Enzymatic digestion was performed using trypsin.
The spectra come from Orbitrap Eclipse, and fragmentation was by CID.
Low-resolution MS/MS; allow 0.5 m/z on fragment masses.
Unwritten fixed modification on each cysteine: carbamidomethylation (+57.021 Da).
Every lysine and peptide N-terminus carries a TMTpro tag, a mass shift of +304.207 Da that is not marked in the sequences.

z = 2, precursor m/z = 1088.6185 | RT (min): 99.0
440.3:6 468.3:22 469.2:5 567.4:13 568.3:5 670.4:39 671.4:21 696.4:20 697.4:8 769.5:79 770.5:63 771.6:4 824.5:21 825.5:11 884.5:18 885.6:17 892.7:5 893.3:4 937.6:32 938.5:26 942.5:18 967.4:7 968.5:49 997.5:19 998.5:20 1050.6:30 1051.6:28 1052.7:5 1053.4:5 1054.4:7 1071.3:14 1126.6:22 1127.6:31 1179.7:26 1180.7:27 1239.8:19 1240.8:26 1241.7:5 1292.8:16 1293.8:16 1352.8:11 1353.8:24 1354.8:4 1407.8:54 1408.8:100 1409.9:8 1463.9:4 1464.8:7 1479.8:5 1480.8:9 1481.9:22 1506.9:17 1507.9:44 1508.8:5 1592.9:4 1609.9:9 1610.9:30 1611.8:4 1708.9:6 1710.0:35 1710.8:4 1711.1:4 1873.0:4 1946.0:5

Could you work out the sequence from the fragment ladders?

The precursor sits at m/z 1088.6185 with charge 2+, so the neutral mass is 2175.222 Da.

y ions in order from the C-terminus, measured from water plus a proton (19.018):
y? 670.4: +651.4 = an open gap
y? 769.5: +99.1 = V
y? 884.5: +115.0 = D
y? 997.5: +113.0 = L/I
y? 1126.6: +129.1 = E
y? 1239.8: +113.2 = L/I
y? 1352.8: +113.0 = L/I
y? 1480.8: +128.0 = Q
y? 1609.9: +129.1 = E
y? 1708.9: +99.0 = V
From the final y ion to the full peptide (MH+): 467.3 = Y with the terminal +304.21

The b series goes from the N-terminus, and its starting value is a proton (1.007):
b1 468.3: +467.3 = Y with the terminal +304.21
b2 567.4: +99.1 = V
b3 696.4: +129.0 = E
b4 824.5: +128.1 = Q
b5 937.6: +113.1 = L/I
b6 1050.6: +113.0 = L/I
b7 1179.7: +129.1 = E
b8 1292.8: +113.1 = L/I
b9 1407.8: +115.0 = D
b10 1506.9: +99.1 = V
Beyond the last b ion, up to the whole peptide (MH+, less water): 651.3 = an open gap

So far the sequence reads YVEQLLELDV<651.4>, with masses in place of the unread parts. I and L are not distinguished.

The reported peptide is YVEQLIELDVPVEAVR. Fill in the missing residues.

The gap of 651.4 is PVEAVR, calculated 651.370.
Its calculated mass is 2175.211 Da, and the precursor gives 2175.222.

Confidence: highly likely
Ion assignments:
440.3 → a1
468.3 → b1
469.2 → b1 13C
567.4 → b2
568.3 → b2 13C
670.4 → y6
671.4 → y6 13C
696.4 → b3
697.4 → b3 13C
769.5 → y7
824.5 → b4
825.5 → b4 13C
884.5 → y8
937.6 → b5
997.5 → y9
1050.6 → b6
1126.6 → y10
1179.7 → b7
1239.8 → y11
1292.8 → b8
1293.8 → b8 13C
1352.8 → y12
1407.8 → b9
1463.9 → y13-NH3
1480.8 → y13
1506.9 → b10
1592.9 → y14-NH3
1609.9 → y14
1708.9 → y15